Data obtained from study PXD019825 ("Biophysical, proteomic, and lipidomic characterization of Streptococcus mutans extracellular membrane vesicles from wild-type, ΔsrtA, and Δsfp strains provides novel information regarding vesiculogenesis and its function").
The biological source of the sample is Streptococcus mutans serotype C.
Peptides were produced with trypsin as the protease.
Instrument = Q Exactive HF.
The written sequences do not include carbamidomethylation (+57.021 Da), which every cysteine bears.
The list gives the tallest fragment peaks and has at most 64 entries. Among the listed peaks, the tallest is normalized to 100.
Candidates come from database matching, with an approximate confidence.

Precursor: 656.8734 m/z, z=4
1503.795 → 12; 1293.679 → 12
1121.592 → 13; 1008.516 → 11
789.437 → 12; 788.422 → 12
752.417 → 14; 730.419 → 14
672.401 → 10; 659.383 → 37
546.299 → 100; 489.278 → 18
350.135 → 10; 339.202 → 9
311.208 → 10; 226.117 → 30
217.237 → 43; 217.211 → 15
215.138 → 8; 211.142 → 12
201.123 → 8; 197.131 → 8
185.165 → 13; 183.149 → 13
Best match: LTAIVEGVPAGLPLTADYINAELKR 60%
Peaks accounted for: [(197.131, "b2-H2O"), (215.138, "b2"), (730.419, "y6"), (752.417, "y13²⁺"), (1121.592, "y9"), (1293.679, "y11"), (1503.795, "y13")]